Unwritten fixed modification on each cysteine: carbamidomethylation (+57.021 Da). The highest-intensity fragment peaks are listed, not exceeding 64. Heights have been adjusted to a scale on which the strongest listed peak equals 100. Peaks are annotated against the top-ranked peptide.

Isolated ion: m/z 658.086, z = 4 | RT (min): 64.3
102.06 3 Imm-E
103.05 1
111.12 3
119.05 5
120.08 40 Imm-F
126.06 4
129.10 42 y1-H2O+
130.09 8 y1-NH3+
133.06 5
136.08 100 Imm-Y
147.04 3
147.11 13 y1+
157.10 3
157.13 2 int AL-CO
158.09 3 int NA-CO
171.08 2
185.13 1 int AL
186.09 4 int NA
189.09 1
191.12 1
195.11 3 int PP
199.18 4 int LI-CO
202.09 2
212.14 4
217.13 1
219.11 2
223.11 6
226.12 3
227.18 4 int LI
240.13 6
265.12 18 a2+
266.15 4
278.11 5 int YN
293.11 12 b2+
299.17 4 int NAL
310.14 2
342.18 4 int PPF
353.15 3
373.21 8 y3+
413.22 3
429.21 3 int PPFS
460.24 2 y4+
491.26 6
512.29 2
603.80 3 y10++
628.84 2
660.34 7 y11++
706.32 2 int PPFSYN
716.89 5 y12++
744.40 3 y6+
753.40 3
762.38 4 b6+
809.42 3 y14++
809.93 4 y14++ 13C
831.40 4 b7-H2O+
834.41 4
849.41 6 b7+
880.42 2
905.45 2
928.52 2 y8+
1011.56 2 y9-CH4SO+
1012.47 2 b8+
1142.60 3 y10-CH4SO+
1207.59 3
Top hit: YEKPPFSYNALIMM[+15.9949]AIRQSPEK
Match confidence: 0.55
Close rivals: YEKPPFSYNALIM[+15.9949]MAIRQSPEK (prob. 0.40)
From protein: Forkhead box protein G1 (FOXG1, P55316)
Taxon: Homo sapiens
Neutral mass: 2628.315 Da

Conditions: Sample species: Homo sapiens. The method of fragmentation was HCD.